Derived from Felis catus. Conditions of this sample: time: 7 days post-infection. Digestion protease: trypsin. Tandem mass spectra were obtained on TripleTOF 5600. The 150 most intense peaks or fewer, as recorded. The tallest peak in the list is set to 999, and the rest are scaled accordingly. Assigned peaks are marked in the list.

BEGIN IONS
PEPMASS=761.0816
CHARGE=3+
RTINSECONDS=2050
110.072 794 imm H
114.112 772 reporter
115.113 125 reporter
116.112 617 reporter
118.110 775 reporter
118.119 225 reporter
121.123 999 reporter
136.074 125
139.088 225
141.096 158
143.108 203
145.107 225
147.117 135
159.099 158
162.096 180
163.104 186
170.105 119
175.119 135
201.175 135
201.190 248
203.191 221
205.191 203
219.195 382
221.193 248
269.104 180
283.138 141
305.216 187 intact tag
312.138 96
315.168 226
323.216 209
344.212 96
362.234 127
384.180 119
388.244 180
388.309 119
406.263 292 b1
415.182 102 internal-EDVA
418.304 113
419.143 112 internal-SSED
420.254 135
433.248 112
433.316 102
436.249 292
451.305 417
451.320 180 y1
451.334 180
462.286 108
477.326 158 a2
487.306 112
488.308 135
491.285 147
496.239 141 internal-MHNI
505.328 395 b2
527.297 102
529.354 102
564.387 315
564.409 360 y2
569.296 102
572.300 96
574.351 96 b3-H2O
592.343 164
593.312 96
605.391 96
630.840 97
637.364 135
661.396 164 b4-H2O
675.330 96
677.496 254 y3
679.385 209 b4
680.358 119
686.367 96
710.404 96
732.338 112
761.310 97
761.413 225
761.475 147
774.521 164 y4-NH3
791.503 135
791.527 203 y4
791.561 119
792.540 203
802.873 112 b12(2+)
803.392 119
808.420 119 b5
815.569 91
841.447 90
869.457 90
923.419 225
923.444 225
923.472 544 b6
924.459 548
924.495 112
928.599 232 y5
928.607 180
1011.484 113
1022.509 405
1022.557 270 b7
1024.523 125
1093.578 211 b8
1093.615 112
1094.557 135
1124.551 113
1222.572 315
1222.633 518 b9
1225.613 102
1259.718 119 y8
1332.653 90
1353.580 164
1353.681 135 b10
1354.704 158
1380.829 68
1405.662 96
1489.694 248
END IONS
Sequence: [+304.2054]-TVSSEDVAEMHNILK[+304.2054]
Certainty: 99%
Alternative assignments: none close
Molecular formula: C84[13C]14H165N25[15N]2O32S
Monoisotopic mass: 2280.2245 Da
Precursor mass error: -0.7 ppm
Matched intensity: 42%
Bonds covered: 13 of 14
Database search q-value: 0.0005
From protein: PIPK domain-containing protein (PIP4K2B, A0ABI8AED8)
Residues: 151-165
Protein's organism: Felis catus
Order not fixed by the main ion series: none